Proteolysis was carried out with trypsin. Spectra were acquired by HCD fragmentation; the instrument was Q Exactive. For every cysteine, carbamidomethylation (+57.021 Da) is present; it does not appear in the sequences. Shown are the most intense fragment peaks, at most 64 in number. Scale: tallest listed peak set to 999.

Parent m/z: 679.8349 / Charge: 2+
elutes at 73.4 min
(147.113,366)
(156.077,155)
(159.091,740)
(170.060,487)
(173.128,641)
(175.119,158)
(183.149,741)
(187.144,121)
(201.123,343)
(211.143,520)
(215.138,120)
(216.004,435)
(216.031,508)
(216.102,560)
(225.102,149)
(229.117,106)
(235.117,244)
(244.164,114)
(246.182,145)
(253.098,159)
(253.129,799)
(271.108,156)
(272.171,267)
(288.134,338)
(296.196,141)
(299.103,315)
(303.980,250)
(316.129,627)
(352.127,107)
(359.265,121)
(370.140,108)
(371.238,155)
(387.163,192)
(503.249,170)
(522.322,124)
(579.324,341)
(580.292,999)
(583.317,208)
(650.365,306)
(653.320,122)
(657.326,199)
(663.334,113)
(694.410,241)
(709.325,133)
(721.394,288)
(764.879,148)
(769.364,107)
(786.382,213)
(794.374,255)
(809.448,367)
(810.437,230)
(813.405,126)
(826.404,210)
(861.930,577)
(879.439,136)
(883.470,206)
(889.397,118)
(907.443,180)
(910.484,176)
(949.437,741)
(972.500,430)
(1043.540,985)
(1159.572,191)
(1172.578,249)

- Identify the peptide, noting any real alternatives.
  WEAYDATYLVK
How sure: 99%

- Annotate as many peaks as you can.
  147.113 is y1, 159.091 is imm. W, 246.182 is y2, 288.134 is a2, 316.129 is b2, 359.265 is y3, 387.163 is b3, 522.322 is y4, 694.410 is y6, 809.448 is y7, 972.500 is y8, 1043.540 is y9, 1172.578 is y10

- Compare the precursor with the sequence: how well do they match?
  A theoretical m/z of 679.8350 puts the error at -0.1 ppm.

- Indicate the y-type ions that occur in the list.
  y1, y2, y3, y4, y6, y7, y8, y9 and y10.

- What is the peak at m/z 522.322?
  Ion: y4. m/z: 522.322. Corresponds to the last 4 residues (YLVK), charge 1+.

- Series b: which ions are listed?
  b2 and b3.